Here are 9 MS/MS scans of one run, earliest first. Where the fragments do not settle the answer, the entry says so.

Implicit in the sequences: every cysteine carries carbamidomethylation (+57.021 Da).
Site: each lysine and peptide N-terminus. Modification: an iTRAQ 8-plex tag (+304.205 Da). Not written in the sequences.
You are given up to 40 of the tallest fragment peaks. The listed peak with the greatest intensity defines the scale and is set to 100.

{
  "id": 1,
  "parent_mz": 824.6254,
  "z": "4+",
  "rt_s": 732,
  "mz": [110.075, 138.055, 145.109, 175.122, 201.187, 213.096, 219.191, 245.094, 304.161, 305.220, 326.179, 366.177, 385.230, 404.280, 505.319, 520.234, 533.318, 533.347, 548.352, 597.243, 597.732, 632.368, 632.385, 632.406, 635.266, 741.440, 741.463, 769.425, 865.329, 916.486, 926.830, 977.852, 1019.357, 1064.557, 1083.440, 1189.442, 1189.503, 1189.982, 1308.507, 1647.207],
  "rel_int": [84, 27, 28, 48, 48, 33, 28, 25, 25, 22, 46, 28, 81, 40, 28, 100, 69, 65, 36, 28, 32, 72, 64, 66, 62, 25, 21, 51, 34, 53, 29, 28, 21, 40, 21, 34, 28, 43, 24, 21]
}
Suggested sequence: VEVHM[+15.9949]PDLVTGEENDDGRDDDDESER with an M+2 precursor [strong, 85%]; VEVHM[+15.9949]PDLVTGEEN[+0.9840]DDGRDDDDESER with an M+1 precursor [very weak, 10%]
A deamidated peptide is hard to tell from a heavier isotope of the unmodified one.
Elemental formula: C124[13C]7H205N38[15N]O58S; Bonds covered: 14 of 25; Neutral mass: 3294.472 Da (M+2 peak); Order not shown by the fragments: P6-D7, L8-T10, G11-D15, G17-D19, E23-S24
Peak identities, assuming the first:
175.122 y1
245.094 internal M[+15.9949]P
304.161 y2
366.177 internal EVH
385.230 b4++
404.280 b1
520.234 y4
533.318 b2
597.243 y10++
632.385 b3
635.266 y5
865.329 y7
916.486 b5
926.830 y16++
1083.440 y19++
1308.507 y11

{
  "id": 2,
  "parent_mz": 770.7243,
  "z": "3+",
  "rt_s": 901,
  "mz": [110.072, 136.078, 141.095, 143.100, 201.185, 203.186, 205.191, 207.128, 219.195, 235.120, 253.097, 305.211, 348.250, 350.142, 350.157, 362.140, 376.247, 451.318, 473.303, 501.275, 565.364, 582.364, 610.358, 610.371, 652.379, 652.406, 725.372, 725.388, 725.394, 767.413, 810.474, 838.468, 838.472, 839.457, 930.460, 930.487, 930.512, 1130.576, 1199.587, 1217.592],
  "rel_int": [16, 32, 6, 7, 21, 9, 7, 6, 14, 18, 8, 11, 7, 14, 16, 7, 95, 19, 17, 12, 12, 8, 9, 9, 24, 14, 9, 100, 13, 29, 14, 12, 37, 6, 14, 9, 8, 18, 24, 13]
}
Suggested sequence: APHDLYESYYN[+0.9840]SNK [strong, 90%]; APHDLYESYYNSN[+0.9840]K [very weak, 5%]
Localization is not certain.
Elemental formula: C90[13C]14H152N24[15N]2O33; Bonds covered: 13 of 13; Neutral mass: 2309.151 Da; Order not shown by the fragments: none
Peak identities, assuming the first:
110.072 H immonium
136.078 Y immonium
235.120 internal PH
305.211 intact tag
348.250 a1
376.247 b1
451.318 y1
473.303 b2
501.275 b6++
565.364 y2
582.364 a3
610.358 b3
652.406 y3
725.388 b4
767.413 y4
810.474 a5
838.472 b5
930.487 y5
1130.576 b7
1199.587 b8-H2O
1217.592 b8

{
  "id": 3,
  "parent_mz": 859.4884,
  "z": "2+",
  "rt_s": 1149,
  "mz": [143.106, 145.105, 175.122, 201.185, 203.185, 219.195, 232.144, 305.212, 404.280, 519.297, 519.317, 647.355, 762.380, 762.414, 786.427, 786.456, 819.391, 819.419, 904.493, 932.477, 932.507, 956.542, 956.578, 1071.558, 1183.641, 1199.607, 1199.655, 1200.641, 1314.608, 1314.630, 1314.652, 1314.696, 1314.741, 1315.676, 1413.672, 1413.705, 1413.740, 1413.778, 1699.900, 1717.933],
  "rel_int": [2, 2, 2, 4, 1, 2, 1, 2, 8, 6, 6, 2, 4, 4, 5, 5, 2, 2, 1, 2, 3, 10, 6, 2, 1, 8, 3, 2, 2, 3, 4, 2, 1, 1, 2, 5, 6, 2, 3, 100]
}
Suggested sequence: VDQN[+0.9840]GLPLGTSVGR [strong, 90%]
Elemental formula: C66[13C]7H124N21[15N]O25; Bonds covered: 9 of 13; Neutral mass: 1716.962 Da; Order not shown by the fragments: P7-G9, T10-V12
Peak identities:
175.122 y1
232.144 y2
305.212 intact tag
404.280 b1
519.297 y5
519.317 b2
647.355 b3
762.380 b4
786.456 y8
819.419 b5
932.507 b6
956.542 y10
1199.655 b9
1314.652 y13

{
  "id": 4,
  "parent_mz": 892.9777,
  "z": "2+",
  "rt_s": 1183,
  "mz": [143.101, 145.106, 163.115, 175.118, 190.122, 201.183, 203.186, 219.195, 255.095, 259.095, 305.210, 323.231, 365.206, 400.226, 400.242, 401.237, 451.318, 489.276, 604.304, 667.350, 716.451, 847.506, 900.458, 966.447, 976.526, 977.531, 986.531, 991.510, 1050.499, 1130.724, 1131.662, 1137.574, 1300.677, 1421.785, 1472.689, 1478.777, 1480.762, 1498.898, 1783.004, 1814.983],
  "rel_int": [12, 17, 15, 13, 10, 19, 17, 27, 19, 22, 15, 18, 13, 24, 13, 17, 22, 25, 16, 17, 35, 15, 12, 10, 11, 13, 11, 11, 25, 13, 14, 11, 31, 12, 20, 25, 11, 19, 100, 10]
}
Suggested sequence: VASNMQDDAPK with an M+1 precursor [very weak, 35%]; TPGHTRRNCPQR with an M+1 precursor [very weak, 15%]; VASN[+0.9840]MQDDAPK [very weak, 5%]
Neutral mass: 1783.941 Da (M+1 peak)
Peak identities, assuming the first:
305.210 intact tag
451.318 y1
977.531 y6
1050.499 b7

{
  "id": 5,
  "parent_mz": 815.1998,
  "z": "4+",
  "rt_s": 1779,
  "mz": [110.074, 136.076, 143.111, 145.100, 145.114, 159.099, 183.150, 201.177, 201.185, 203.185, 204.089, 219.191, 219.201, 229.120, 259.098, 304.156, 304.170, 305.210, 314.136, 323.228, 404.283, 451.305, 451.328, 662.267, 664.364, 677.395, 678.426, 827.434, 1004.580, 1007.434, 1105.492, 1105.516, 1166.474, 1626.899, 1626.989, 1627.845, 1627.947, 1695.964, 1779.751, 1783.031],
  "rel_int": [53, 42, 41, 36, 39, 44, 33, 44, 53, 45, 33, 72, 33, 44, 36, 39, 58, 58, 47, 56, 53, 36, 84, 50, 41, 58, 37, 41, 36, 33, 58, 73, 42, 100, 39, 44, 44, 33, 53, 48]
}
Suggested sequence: ETEYYDVLGVSPTATEAEIKK with an M+2 precursor [weak, 55%]
Neutral mass: 3256.770 Da (M+2 peak)
Peak identities:
136.076 Y immonium
305.210 intact tag
1105.492 b6
1783.031 y11

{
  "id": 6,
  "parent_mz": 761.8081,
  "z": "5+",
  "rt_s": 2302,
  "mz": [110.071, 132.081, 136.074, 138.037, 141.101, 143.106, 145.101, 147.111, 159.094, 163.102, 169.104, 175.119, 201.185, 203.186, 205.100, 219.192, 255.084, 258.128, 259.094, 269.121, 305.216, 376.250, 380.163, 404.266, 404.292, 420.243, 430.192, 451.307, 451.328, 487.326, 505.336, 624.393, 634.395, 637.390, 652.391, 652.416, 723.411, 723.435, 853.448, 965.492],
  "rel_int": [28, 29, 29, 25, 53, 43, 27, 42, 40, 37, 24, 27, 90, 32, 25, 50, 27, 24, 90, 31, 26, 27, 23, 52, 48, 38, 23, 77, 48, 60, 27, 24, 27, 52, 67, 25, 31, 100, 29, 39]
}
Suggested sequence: VTFAPGNAGFATFGAPRPTETQIVSDETWK with an M+1 precursor [very weak, 30%]; VTFAPGN[+0.9840]AGFATFGAPRPTETQIVSDETWK [very weak, 10%]; DLQEDFM[+15.9949]GGAEIIKSDPVVSFRETVLER [very weak, 5%]
Neutral mass: 3804.004 Da (M+1 peak)
Peak identities, assuming the first:
159.094 W immonium
487.326 b2-H2O
505.336 b2
624.393 a3
634.395 b3-H2O
637.390 y2
652.391 b3
723.435 b4
965.492 y5-NH3

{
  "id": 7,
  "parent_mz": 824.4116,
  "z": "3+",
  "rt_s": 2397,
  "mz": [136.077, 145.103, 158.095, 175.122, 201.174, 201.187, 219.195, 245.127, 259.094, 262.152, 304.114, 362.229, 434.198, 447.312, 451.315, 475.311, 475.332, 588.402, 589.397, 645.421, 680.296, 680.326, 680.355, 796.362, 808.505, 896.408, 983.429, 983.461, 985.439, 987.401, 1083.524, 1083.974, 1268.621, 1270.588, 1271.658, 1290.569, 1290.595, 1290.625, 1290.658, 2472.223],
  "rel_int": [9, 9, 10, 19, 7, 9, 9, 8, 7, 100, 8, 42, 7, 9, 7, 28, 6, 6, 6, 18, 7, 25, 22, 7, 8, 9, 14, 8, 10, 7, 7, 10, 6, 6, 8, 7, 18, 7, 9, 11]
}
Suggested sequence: GILGYTEDDVVSTDFVGDSR, carrying a sodium ion in place of a proton (+21.982 Da) at an undetermined site [strong, 90%]
Neutral mass: 2470.213 Da
Peak identities:
136.077 Y immonium
158.095 y1-NH3
175.122 y1
245.127 y2-NH3
262.152 y2
304.114 internal STD
362.229 b1
434.198 y4
475.311 b2
588.402 b3
645.421 b4
680.326 y6
896.408 y8
983.429 y9
1290.625 b9

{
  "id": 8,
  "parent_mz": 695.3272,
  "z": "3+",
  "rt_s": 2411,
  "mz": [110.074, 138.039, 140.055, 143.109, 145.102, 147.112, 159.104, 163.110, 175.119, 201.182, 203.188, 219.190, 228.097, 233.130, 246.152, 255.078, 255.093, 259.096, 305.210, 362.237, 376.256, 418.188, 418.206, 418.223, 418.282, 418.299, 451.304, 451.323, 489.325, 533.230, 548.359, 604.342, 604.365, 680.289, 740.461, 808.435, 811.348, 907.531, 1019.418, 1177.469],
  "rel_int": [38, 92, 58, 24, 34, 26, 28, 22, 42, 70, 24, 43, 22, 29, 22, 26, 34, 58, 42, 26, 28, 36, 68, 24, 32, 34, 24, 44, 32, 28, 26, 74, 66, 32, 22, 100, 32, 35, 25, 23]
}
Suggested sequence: LADFGVSACM[+15.9949]FDTGDR with an M+2 precursor [weak, 45%]
Neutral mass: 2082.960 Da (M+2 peak)
Peak identities:
175.119 y1
418.299 b1
489.325 b2
604.365 b3
808.435 b5
907.531 b6

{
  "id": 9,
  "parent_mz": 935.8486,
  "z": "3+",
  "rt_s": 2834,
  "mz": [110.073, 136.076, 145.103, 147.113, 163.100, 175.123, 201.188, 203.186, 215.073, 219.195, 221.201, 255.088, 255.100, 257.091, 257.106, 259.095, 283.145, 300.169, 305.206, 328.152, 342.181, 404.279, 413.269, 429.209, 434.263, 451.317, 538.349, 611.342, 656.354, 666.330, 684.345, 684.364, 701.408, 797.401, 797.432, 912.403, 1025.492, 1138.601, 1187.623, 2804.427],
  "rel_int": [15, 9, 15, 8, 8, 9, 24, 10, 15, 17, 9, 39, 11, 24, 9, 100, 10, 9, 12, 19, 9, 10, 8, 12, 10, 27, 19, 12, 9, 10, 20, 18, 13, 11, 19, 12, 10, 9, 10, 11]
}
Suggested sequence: ESYIPPFVPGQALEGFGVCK with an M+2 precursor [strong, 85%]
Elemental formula: C116[13C]14H199N29[15N]2O35S; Bonds covered: 5 of 19; Taxon: Arachis hypogaea; Neutral mass: 2804.524 Da (M+2 peak); Order not shown by the fragments: E1-Y3, P5-F7, V8-V18
Peak identities:
136.076 Y immonium
451.317 y1
611.342 y2
656.354 a3
666.330 b3-H2O
684.345 b3
797.432 b4
1138.601 b7

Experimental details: Origin (species): Arachis hypogaea. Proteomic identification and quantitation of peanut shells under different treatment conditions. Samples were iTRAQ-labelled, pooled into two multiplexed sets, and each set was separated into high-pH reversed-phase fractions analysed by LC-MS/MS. iTRAQ-labelled peptides pooled, fractionated by high-pH (pH 9.8) reversed-phase HPLC on a Prominence system, fractions analysed on a TripleTOF 5600. Sample details: run type: fraction series; material: shell; extract: high-pH reversed-phase peptide fraction; itraq channels: mixed treatment conditions. Proteolytic enzyme: trypsin. The peptides were measured on TripleTOF 5600.